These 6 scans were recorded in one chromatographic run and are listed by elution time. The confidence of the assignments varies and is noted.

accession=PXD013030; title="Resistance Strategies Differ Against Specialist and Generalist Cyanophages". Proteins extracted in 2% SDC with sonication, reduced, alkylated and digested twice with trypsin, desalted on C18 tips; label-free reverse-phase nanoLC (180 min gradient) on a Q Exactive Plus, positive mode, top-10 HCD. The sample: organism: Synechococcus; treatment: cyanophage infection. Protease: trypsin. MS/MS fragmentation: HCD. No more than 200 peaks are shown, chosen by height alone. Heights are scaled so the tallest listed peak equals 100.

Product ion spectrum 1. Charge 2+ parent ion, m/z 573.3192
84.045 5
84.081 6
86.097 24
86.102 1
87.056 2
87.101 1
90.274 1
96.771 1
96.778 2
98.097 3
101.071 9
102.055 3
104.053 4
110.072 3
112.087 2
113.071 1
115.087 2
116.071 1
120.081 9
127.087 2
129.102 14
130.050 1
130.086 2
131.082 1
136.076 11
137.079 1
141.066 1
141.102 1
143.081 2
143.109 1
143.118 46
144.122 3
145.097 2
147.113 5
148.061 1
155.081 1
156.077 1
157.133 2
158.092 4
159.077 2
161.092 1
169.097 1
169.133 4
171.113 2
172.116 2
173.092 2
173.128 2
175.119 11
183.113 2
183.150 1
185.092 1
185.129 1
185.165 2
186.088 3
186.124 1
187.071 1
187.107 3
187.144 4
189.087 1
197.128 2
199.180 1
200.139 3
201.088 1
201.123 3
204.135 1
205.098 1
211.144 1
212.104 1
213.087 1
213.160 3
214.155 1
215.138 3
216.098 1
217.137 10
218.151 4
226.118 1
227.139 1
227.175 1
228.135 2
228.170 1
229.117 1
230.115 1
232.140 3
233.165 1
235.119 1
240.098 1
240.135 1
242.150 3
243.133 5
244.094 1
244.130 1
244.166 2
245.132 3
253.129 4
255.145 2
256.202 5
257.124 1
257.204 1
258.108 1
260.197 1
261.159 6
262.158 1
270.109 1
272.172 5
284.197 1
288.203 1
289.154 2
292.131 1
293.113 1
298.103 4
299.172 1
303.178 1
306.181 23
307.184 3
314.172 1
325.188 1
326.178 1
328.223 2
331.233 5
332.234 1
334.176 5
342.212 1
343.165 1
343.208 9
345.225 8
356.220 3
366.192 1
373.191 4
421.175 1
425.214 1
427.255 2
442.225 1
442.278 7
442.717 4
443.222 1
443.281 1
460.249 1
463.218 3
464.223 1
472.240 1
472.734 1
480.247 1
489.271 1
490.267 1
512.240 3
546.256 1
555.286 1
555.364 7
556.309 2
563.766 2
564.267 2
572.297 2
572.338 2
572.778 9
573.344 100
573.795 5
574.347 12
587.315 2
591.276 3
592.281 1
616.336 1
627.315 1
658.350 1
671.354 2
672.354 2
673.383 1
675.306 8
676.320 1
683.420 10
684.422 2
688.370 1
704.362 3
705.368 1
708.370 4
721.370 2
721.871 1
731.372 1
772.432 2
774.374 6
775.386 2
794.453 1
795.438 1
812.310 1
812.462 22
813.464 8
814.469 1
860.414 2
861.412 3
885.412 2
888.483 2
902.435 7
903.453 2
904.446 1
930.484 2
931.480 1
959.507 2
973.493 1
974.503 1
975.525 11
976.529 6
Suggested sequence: (+57.02)-LYEQLVAPR
P(correct): 90%
Mass error: -0.2 ppm | Backbone bonds with an ion: 8 of 8 | Precursor neutral mass: 1144.624 Da
Peak identities: {"175.12": "y1 +R", "272.17": "y2 +P", "343.21": "y3 +A", "442.28": "y4 +V", "555.36": "y5 +L", "683.42": "y6 +Q", "342.21": "y6++", "812.46": "y7 +E", "975.53": "y8 +Y", "171.11": "b1 +(+57.02)-L", "334.18": "b2 +Y", "463.22": "b3 +E", "591.28": "b4 +Q", "704.36": "b5 +L", "158.09": "y1-NH3", "255.15": "y2-NH3", "326.18": "y3-NH3", "794.45": "y7-H2O", "795.44": "y7-NH3", "143.12": "a1", "306.18": "a2", "141.10": "int. AP-CO", "169.10": "int. AP", "185.17": "int. LV-CO", "213.16": "int. LV", "214.16": "int. QL-CO", "230.12": "int. EQ-CO", "240.10": "int. EQ-H2O", "242.15": "int. QL", "258.11": "int. EQ", "284.20": "int. LVA", "293.11": "int. YE", "84.05": "immonium E-H2O", "86.10": "immonium L/I", "101.07": "immonium Q", "102.06": "immonium E", "112.09": "immonium R-NH3", "136.08": "immonium Y", "87.10": "immonium L/I iso1", "137.08": "immonium Y iso1", "144.12": "a1 iso1", "307.18": "a2 iso1", "443.28": "y4 iso1", "464.22": "b3 iso1", "592.28": "b4 iso1", "684.42": "y6 iso1", "705.37": "b5 iso1", "813.46": "y7 iso1", "814.47": "y7 iso2", "976.53": "y8 iso1"}

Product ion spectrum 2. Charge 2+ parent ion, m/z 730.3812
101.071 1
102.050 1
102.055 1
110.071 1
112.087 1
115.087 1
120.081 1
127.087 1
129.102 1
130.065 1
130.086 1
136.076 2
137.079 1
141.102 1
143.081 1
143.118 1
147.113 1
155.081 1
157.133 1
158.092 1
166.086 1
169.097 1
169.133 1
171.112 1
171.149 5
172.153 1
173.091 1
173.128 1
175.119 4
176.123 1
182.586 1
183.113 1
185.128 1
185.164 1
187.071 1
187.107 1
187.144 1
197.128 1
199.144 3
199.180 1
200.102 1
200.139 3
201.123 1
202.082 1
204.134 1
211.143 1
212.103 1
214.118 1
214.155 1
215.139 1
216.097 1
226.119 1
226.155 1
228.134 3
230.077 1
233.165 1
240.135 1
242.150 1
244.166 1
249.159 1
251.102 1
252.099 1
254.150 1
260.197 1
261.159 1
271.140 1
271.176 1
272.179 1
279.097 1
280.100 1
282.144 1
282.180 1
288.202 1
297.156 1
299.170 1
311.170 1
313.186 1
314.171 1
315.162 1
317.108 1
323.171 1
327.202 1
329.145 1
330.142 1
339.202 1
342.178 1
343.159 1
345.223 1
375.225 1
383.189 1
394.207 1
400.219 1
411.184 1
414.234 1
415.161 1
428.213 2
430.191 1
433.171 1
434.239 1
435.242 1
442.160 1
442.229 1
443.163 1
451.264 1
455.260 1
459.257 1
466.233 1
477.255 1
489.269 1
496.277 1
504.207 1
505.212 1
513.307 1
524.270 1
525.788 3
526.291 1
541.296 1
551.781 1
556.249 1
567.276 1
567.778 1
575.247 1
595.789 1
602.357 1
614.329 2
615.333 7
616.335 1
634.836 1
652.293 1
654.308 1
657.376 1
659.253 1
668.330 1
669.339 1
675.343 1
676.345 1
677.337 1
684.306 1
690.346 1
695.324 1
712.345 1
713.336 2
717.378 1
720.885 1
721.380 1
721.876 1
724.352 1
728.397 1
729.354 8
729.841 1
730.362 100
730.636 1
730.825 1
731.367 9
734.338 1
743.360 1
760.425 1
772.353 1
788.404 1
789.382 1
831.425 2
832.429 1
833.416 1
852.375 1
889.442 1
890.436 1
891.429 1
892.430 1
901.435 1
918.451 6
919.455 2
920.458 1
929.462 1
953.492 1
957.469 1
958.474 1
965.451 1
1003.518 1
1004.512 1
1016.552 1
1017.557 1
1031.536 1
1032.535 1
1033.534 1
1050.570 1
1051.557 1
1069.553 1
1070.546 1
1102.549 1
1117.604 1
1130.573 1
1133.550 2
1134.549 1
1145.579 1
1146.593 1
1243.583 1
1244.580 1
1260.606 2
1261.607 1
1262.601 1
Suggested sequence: VVDNISNDINDLK picked at isotope +1
P(correct): 90%
Backbone bonds with an ion: 11 of 12 | Precursor neutral mass: 1458.748 Da (M+1 peak)
Peak identities: {"147.11": "y1 +K", "260.20": "y2 +L", "375.23": "y3 +D", "489.27": "y4 +N", "602.36": "y5 +I", "717.38": "y6 +D", "831.43": "y7 +N", "918.45": "y8 +S", "1031.54": "y9 +I", "1145.58": "y10 +N", "1260.61": "y11 +D", "199.14": "b2 +VV", "314.17": "b3 +D", "428.21": "b4 +N", "541.30": "b5 +I", "129.10": "y1-H2O", "130.09": "y1-NH3", "1243.58": "y11-NH3", "411.18": "b4-NH3", "524.27": "b5-NH3", "171.15": "a2", "400.22": "a4", "317.11": "int. SND", "329.15": "int. VDN", "343.16": "int. DNI", "430.19": "int. DNIS", "442.23": "int. VDNI", "172.15": "a2 iso1", "832.43": "y7 iso1", "919.46": "y8 iso1", "920.46": "y8 iso2", "1032.54": "y9 iso1", "1033.53": "y9 iso2", "1244.58": "y11-NH3 iso1", "1261.61": "y11 iso1", "1262.60": "y11 iso2"}

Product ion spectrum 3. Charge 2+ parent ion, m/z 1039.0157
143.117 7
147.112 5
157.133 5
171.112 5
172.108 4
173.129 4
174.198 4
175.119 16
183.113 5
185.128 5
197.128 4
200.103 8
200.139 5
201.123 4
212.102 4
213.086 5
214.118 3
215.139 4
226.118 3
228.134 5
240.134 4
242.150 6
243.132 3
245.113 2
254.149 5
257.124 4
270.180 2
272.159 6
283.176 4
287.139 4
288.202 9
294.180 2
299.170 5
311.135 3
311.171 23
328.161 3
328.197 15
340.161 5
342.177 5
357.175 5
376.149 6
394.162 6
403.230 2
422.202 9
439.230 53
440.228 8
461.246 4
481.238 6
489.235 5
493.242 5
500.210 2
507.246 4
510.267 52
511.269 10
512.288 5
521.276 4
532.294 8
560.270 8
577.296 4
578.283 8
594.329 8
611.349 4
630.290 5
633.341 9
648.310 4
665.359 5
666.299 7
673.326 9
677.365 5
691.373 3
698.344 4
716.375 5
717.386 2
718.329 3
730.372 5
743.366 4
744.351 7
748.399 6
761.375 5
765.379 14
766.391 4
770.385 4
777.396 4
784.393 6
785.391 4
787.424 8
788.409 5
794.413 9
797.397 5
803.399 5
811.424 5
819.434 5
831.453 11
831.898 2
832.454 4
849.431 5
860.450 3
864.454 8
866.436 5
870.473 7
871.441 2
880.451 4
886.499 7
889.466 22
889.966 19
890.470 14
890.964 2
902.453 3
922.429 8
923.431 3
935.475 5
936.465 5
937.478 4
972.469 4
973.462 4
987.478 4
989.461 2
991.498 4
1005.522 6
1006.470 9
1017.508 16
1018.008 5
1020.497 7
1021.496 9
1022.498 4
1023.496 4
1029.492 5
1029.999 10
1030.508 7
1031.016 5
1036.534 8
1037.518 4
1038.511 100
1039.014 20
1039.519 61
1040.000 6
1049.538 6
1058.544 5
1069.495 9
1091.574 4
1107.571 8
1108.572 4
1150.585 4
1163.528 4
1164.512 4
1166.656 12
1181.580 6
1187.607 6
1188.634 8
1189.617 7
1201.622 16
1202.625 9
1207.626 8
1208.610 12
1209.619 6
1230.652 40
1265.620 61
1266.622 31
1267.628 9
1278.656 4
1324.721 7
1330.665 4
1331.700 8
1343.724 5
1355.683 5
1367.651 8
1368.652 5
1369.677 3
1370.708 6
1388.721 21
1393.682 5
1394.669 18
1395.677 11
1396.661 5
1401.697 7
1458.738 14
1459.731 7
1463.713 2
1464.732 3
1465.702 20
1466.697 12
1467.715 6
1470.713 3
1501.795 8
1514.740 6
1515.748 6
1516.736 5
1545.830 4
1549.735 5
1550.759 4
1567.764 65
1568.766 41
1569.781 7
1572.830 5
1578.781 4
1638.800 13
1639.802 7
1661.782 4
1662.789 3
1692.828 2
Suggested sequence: (+26.02)-VGQQAPDFTATAVVDQEFK
P(correct): 85%
Mass error: +0.2 ppm | Backbone bonds with an ion: 14 of 18 | Precursor neutral mass: 2076.017 Da
Peak identities: {"147.11": "y1 +K", "294.18": "y2 +F", "765.38": "y6", "864.45": "y7 +V", "935.48": "y8 +A", "1036.53": "y9 +T", "1107.57": "y10 +A", "1208.61": "y11 +T", "1355.68": "y12 +F", "1470.71": "y13 +D", "1567.76": "y14 +P", "784.39": "y14++", "1638.80": "y15 +A", "183.11": "b2 +(+26.02)-VG", "311.17": "b3 +Q", "439.23": "b4 +Q", "510.27": "b5 +A", "1549.74": "y14-H2O", "422.20": "b4-NH3", "493.24": "b5-NH3", "283.18": "a3", "1030.00": "precursor-H2O++", "1039.01": "precursor++", "254.15": "int. TAV-H2O", "270.18": "int. AVV", "272.16": "int. TAV", "328.16": "int. QQA", "511.27": "b5 iso1", "1030.51": "precursor-H2O++ iso1", "1031.02": "precursor-H2O++ iso2", "1108.57": "y10 iso1", "1209.62": "y11 iso1", "1568.77": "y14 iso1", "1569.78": "y14 iso2", "1639.80": "y15 iso1"}

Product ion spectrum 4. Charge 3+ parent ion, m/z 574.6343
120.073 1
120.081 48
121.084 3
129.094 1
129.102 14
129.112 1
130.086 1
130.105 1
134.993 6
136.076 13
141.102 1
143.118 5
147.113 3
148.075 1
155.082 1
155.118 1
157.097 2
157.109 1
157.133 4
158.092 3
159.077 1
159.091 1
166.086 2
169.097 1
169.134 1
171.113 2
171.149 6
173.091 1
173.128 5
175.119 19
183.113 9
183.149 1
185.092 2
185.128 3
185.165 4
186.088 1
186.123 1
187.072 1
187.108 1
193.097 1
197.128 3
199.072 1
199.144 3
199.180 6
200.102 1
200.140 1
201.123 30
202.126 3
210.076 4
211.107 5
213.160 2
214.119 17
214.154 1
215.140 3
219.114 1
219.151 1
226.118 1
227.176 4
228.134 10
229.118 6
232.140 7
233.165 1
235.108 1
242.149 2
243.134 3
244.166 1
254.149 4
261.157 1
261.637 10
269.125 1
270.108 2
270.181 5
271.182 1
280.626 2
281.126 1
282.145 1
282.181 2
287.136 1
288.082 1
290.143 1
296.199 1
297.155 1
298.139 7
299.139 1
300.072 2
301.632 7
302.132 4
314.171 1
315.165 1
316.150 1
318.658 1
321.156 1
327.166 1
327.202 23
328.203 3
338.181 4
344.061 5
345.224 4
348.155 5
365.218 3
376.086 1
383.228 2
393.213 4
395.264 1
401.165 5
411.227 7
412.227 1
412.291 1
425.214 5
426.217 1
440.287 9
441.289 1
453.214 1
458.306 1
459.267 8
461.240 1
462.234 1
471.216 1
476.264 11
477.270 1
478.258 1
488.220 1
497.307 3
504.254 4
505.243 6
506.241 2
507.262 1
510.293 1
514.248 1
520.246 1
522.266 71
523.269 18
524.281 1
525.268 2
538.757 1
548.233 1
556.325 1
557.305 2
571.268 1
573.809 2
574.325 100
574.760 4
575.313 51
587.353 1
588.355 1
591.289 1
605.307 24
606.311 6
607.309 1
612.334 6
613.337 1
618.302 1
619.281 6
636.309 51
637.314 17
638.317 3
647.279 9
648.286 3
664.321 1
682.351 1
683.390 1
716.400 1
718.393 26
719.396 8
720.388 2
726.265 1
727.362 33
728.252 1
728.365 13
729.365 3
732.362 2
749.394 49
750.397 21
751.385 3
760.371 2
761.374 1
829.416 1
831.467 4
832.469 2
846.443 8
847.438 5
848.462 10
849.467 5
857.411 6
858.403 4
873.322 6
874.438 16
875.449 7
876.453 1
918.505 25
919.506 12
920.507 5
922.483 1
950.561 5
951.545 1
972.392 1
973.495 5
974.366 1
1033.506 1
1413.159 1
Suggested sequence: (+57.02)-VGLLGDDFVLNPSYR
P(correct): 90%
Mass error: +1.5 ppm | Backbone bonds with an ion: 14 of 14 | Precursor neutral mass: 1720.881 Da
Peak identities: {"175.12": "y1 +R", "338.18": "y2 +Y", "425.21": "y3 +S", "522.27": "y4 +P", "261.64": "y4++", "636.31": "y5 +N", "318.66": "y5++", "749.39": "y6 +L", "848.46": "y7 +V", "157.10": "b1 +(+57.02)-V", "214.12": "b2 +G", "327.20": "b3 +L", "440.29": "b4 +L", "497.31": "b5 +G", "612.33": "b6 +D", "727.36": "b7 +D", "874.44": "b8 +F", "973.50": "b9 +V", "157.11": "y1-H2O", "158.09": "y1-NH3", "321.16": "y2-NH3", "504.25": "y4-H2O", "505.24": "y4-NH3", "618.30": "y5-H2O", "619.28": "y5-NH3", "732.36": "y6-NH3", "129.10": "a1", "186.12": "a2", "412.29": "a4", "143.12": "int. GL-CO", "171.11": "int. GL", "185.09": "int. PS", "185.17": "int. VL-CO", "199.18": "int. LL-CO", "200.14": "int. LN-CO", "213.16": "int. VL", "227.18": "int. LL", "228.13": "int. LN", "288.08": "int. GDD", "348.16": "int. PSY", "401.17": "int. LGDD", "120.08": "immonium F", "129.11": "immonium R", "136.08": "immonium Y", "121.08": "immonium F iso1", "130.11": "a1 iso1", "328.20": "b3 iso1", "426.22": "y3 iso1", "441.29": "b4 iso1", "523.27": "y4 iso1", "613.34": "b6 iso1", "637.31": "y5 iso1", "638.32": "y5 iso2", "728.37": "b7 iso1", "729.37": "b7 iso2", "750.40": "y6 iso1", "849.47": "y7 iso1"}

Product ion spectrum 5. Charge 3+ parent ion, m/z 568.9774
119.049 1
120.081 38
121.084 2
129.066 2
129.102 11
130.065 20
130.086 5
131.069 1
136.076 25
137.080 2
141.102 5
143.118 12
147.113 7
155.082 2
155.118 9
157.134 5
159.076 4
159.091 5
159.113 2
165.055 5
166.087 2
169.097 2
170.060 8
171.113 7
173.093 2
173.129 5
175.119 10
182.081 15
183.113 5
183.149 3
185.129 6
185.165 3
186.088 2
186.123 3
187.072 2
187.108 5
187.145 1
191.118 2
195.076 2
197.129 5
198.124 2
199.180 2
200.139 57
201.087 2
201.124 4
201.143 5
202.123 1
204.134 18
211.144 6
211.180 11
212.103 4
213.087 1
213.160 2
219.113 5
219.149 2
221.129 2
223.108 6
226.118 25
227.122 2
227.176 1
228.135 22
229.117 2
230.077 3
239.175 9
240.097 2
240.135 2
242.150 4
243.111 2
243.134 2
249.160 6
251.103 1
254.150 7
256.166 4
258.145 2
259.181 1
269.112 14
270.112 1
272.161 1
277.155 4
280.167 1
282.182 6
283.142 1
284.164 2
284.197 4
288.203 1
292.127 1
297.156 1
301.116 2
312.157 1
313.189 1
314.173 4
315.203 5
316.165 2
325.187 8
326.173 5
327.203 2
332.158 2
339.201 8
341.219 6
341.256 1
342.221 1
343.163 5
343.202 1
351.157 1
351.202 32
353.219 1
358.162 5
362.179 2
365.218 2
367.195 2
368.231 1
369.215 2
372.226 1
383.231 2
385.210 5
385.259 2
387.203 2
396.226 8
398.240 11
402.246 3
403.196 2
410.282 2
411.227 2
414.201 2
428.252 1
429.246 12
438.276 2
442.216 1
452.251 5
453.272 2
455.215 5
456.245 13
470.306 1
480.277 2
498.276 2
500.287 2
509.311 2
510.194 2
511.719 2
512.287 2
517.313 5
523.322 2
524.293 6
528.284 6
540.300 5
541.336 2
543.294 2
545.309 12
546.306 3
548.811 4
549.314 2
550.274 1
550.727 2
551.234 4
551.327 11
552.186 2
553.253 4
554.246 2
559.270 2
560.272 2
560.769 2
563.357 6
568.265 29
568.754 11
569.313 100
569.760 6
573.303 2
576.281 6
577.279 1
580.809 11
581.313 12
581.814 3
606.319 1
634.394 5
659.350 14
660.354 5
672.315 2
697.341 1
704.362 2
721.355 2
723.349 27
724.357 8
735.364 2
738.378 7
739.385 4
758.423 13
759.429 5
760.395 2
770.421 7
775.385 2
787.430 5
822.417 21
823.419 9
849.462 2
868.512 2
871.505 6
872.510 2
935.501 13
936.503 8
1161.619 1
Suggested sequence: (+57.02)-GILGFPQIVFM(+15.99)GGPAK
P(correct): 70%
Precursor neutral mass: 1703.910 Da
Peak identities: {"147.11": "y1 +K", "315.20": "y3 +PA", "372.23": "y4 +G", "429.25": "y5 +G", "576.28": "y6 +M(+15.99)", "723.35": "y7 +F", "362.18": "y7++", "822.42": "y8 +V", "935.50": "y9 +I", "580.81": "y11++ +PQ", "228.14": "b2 +(+57.02)-GI", "341.22": "b3 +L", "398.24": "b4 +G", "545.31": "b5 +F", "770.42": "b7 +PQ", "129.10": "y1-H2O", "130.09": "y1-NH3", "201.12": "y2-NH3", "512.29": "y6-CH4SO", "659.35": "y7-CH4SO", "758.42": "y8-CH4SO", "403.20": "y8-NH3++", "871.51": "y9-CH4SO", "548.81": "y11-CH4SO++", "787.43": "y15-NH3++", "200.14": "a2", "517.31": "a5", "212.10": "int. GGP", "226.12": "int. GPA", "283.14": "int. GGPA", "284.20": "int. ILG", "339.20": "int. PQI", "120.08": "immonium F", "121.08": "immonium F iso1", "201.14": "a2 iso1", "227.12": "int. GPA iso1", "342.22": "b3 iso1", "549.31": "y11-CH4SO++ iso1", "577.28": "y6 iso1", "581.31": "y11++ iso1", "581.81": "y11++ iso2", "660.35": "y7-CH4SO iso1", "724.36": "y7 iso1", "759.43": "y8-CH4SO iso1", "823.42": "y8 iso1", "872.51": "y9-CH4SO iso1", "936.50": "y9 iso1"}

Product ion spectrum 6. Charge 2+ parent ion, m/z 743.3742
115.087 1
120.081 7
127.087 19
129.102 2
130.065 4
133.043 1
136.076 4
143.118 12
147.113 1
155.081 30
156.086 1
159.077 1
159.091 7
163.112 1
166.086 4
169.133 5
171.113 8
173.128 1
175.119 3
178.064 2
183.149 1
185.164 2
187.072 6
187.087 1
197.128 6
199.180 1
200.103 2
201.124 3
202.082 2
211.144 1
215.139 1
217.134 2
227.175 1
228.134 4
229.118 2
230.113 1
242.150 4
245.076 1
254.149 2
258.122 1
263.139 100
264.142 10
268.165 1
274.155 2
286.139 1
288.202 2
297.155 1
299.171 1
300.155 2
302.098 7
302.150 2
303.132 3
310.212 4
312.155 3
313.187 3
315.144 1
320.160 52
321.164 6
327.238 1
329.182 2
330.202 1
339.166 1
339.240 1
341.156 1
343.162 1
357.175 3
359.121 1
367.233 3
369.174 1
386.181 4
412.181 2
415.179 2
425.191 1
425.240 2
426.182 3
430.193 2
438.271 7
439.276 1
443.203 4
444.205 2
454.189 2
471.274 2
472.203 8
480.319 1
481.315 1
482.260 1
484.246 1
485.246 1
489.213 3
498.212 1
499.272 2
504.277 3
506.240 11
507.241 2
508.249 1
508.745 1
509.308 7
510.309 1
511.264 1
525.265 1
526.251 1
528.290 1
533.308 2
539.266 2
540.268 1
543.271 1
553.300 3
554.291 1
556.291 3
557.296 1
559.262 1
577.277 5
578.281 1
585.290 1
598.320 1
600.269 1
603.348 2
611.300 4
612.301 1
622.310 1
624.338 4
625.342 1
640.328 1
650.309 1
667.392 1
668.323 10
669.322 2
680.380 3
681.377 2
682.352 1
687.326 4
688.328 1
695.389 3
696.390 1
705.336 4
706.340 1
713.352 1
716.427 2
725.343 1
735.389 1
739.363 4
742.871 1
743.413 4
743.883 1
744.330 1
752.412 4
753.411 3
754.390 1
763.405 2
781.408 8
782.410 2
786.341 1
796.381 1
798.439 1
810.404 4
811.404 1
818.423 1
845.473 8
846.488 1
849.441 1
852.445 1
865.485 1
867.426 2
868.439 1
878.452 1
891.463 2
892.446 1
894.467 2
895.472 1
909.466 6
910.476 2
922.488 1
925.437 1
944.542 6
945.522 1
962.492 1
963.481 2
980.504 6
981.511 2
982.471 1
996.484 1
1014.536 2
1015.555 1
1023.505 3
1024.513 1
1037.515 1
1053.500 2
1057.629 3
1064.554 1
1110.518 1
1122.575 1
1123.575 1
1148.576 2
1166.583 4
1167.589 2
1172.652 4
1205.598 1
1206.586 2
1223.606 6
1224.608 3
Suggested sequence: GIGEDPVLQAWGPF
P(correct): 99%
Mass error: +2.6 ppm | Backbone bonds with an ion: 11 of 13 | Precursor neutral mass: 1484.734 Da | Specificity: one end was not made by the enzyme
Peak identities: {"166.09": "y1 +F", "263.14": "y2 +P", "320.16": "y3 +G", "506.24": "y4 +W", "577.28": "y5 +A", "705.34": "y6 +Q", "818.42": "y7 +L", "1014.54": "y9 +PV", "171.11": "b2 +GI", "228.13": "b3 +G", "357.18": "b4 +E", "472.20": "b5 +D", "668.32": "b7 +PV", "781.41": "b8 +L", "909.47": "b9 +Q", "980.50": "b10 +A", "1166.58": "b11 +W", "1223.61": "b12 +G", "302.15": "y3-H2O", "339.17": "b4-H2O", "454.19": "b5-H2O", "650.31": "b7-H2O", "763.41": "b8-H2O", "891.46": "b9-H2O", "892.45": "b9-NH3", "962.49": "b10-H2O", "963.48": "b10-NH3", "1148.58": "b11-H2O", "1205.60": "b12-H2O", "1206.59": "b12-NH3", "143.12": "a2", "329.18": "a4", "444.21": "a5", "640.33": "a7", "753.41": "a8", "127.09": "int. GP-CO", "155.08": "int. GP", "159.08": "int. GE-CO", "169.13": "int. PV-CO", "187.07": "int. GE", "197.13": "int. PV", "200.10": "int. QA", "242.15": "int. LQ", "245.08": "int. ED", "258.12": "int. AW", "300.16": "int. IGE", "302.10": "int. GED", "310.21": "int. PVL", "312.16": "int. DPV", "313.19": "int. LQA", "315.14": "int. AWG", "386.18": "int. QAW", "415.18": "int. IGED", "425.24": "int. DPVL", "438.27": "int. PVLQ", "443.20": "int. QAWG", "509.31": "int. PVLQA", "695.39": "int. PVLQAW", "120.08": "immonium F", "159.09": "immonium W", "156.09": "int. GP iso1", "264.14": "y2 iso1", "321.16": "y3 iso1", "439.28": "int. PVLQ iso1", "507.24": "y4 iso1", "510.31": "int. PVLQA iso1", "578.28": "y5 iso1", "669.32": "b7 iso1", "696.39": "int. PVLQAW iso1", "706.34": "y6 iso1", "782.41": "b8 iso1", "910.48": "b9 iso1", "981.51": "b10 iso1", "1167.59": "b11 iso1", "1224.61": "b12 iso1"}